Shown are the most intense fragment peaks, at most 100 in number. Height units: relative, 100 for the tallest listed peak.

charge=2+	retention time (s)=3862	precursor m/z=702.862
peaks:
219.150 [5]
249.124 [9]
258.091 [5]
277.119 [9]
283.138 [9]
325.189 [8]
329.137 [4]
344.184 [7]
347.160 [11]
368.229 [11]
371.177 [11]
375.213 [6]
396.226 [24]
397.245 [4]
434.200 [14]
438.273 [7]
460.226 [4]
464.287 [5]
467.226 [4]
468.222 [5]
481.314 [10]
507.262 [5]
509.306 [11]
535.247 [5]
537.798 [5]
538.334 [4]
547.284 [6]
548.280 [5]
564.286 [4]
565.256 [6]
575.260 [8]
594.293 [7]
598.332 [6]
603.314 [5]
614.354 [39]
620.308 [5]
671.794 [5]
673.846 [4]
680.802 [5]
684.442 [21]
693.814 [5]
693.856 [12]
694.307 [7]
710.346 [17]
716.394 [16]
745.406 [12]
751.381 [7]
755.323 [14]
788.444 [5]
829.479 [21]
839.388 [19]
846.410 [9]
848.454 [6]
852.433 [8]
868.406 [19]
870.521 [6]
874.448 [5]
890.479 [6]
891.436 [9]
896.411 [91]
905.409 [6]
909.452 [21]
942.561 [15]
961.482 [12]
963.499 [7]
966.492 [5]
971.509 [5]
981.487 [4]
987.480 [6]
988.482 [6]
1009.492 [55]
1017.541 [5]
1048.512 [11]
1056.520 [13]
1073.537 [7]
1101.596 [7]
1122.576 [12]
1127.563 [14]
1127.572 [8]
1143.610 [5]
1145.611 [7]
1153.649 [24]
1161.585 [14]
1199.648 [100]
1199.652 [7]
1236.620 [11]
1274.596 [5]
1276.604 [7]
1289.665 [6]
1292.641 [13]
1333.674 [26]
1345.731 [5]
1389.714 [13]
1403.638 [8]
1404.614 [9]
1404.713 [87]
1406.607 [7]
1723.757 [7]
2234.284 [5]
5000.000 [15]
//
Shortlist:
* APNLIGEYLSGDR (99%)
Modifications: none
Calculated monoisotopic mass: 1403.7045 Da
Explained intensity: 36%
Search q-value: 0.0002
Measured neutral mass: 1403.709 Da
Residues whose order the peaks leave open: S10-R13
Peak annotations:
896.411: y8
1404.713: precursor
1009.492: y9
1333.674: y12
396.226: b4
839.388: y7
710.346: y6
434.200: y4
693.856: precursor-H2O^2
1122.576: y10
1236.620: y11
509.306: b5
347.160: y6-NH3^2
368.229: a4
481.314: a5
283.138: b3
325.189: internal PNL
438.273: internal PNLI
547.284: y5
971.509: b9

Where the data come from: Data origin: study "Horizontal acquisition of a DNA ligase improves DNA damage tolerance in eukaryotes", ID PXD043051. Sample: Adineta vaga. Conditions of this sample: material: whole animal soluble protein extract. Proteolysis: trypsin. The peptides were measured on timsTOF Pro.